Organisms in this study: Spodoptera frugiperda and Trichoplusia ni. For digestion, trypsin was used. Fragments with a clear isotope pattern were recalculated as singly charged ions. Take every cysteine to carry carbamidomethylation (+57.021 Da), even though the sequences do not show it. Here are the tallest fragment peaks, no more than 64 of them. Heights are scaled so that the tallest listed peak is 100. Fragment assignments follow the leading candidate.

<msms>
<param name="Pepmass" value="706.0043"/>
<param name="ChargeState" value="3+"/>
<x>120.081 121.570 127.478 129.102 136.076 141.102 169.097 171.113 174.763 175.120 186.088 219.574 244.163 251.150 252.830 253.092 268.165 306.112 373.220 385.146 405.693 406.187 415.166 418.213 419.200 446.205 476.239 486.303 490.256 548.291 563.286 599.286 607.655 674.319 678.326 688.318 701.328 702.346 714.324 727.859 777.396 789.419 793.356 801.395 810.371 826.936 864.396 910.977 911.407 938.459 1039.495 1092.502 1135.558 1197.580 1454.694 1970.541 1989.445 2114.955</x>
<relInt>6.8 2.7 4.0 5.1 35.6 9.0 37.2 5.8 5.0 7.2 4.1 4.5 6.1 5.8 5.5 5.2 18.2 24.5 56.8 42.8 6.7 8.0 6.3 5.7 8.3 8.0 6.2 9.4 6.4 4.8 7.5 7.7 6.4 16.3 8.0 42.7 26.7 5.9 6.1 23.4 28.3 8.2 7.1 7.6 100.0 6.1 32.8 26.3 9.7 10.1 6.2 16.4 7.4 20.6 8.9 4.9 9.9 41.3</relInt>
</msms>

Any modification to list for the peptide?
Yes, the peptide is modified: oxidation on M3.

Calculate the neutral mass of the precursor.
Taking the proton mass 1.00728 off the m/z and then multiplying by 3 gives 2114.991 Da.

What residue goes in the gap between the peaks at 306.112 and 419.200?
Spacing 113.088 -> leucine or isoleucine (L/I), residue mass 113.084.

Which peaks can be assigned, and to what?
385.146: y3 +HDN; 599.286: y5 +TL; 810.371: y7 +PN; 405.693: y7²⁺; 911.407: y8 +T; 306.112: b3 +TGM(+15.99); 419.200: b4 +L; 701.328: b7 +PAN; 864.396: b8 +Y; 1092.502: b10 +VE; 793.356: y7-NH3; 1135.558: y10-H2O; 446.205: internal PANY; 674.319: internal PANYVE; 136.076: immonium Y

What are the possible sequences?
TGM(+15.99)LPANYVELTPNTLHDN (confidence 99%)

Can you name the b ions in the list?
b3, b4, b7, b8 and b10.

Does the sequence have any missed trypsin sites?
Missed cleavages: none.